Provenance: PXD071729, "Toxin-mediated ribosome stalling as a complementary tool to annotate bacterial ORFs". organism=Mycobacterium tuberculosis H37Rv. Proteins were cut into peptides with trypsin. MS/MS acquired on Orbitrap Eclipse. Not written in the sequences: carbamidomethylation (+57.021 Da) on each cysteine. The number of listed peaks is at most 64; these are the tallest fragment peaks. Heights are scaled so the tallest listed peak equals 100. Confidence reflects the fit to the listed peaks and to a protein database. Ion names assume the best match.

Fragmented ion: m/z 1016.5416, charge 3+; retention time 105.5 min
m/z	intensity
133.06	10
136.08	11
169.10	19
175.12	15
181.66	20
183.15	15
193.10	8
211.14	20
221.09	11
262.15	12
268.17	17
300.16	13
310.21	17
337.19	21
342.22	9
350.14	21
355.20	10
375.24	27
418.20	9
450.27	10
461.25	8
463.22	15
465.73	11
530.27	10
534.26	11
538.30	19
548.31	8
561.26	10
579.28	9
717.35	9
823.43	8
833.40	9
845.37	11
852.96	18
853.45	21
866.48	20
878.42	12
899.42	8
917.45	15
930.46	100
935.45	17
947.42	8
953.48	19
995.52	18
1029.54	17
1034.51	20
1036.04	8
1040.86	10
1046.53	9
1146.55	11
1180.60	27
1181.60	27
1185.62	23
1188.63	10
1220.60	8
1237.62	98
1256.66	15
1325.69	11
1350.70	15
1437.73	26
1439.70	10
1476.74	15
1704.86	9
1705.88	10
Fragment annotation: 175.12 -> y1, 262.15 -> y2, 375.24 -> y3, 538.30 -> y4, 866.48 -> y7, 995.52 -> y8, 1180.60 -> y10, 1237.62 -> y11, 1350.70 -> y12, 1437.73 -> y13, 852.96 -> y16^2, 221.09 -> b2, 579.28 -> b6, 878.42 -> b9, 935.45 -> b10, 1034.51 -> b11, 1220.60 -> y11-NH3, 561.26 -> b6-H2O, 193.10 -> a2, 169.10 -> internal PA, 183.15 -> internal PI-CO, 211.14 -> internal PI, 268.17 -> internal VPA, 300.16 -> internal AVE, 310.21 -> internal VPI, 355.20 -> internal PAVS, 136.08 -> Y immonium, 853.45 -> y16^2 13C, 1181.60 -> y10 13C
First choice: GYVSTAVEAGVPIVPAVSIGGQESQLYLSR - confident, 99%
Modified residues: none | Matched intensity: 52% | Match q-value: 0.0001 | Protein match: Phospholipid/glycerol acyltransferase domain-containing protein (Rv1428c, O06830) | Residues: 155-184 | Species: Mycobacterium tuberculosis | Neutral mass: 3046.603 Da | Residues the ladder does not order: G1-Y2, V3-A6, V7-A9, P12-V14, P15-V17, G21-Q22, S24-L26